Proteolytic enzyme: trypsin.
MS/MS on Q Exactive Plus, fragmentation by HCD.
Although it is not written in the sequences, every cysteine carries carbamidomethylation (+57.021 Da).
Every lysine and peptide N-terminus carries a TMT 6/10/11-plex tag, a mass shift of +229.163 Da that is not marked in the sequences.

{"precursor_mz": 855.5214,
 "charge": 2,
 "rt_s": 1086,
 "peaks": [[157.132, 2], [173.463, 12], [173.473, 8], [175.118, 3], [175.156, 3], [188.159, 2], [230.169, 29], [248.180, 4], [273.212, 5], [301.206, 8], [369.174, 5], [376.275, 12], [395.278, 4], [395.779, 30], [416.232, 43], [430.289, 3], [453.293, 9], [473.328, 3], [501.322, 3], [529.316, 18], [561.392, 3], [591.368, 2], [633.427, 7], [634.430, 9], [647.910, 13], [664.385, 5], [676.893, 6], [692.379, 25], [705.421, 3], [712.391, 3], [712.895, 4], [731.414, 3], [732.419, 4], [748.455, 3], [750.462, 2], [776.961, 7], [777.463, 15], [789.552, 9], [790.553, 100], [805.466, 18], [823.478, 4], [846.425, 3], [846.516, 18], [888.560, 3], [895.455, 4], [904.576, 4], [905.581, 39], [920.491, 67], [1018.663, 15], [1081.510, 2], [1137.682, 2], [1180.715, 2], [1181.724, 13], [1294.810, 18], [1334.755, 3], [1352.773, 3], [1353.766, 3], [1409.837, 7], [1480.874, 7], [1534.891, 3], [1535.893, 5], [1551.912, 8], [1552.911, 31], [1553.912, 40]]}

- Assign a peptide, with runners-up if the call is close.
  ADIYLN(deam)GKK
Confidence: high
Close rivals: none in contention

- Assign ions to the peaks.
  790.553 = y3; 920.491 = b6; 416.232 = b2; 905.581 = y4; 230.169 = whole tag; 692.379 = b4; 529.316 = b3; 805.466 = b5; 1294.810 = y7; 846.516 = precursor-H2O++; 777.463 = a5; 1018.663 = y5; 1181.724 = y6; 647.910 = y7++; 376.275 = y1; 453.293 = y4++; 301.206 = b1; 1409.837 = y8; 664.385 = a4; 273.212 = a1; 888.560 = y4-NH3; 501.322 = a3; 705.421 = y8++; 591.368 = y6++

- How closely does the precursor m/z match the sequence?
  Theoretical m/z 855.5239; mass error -2.9 ppm.

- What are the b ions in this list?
  b1, b2, b3, b4, b5 and b6.

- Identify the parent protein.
  Hydrolase-like protein (CTHT_0049390, G0SB94, Chaetomium thermophilum), residues 132 to 140.

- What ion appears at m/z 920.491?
  At m/z 920.491 the ion is b6, which denotes the first 6 residues (ADIYLN), charge 1+.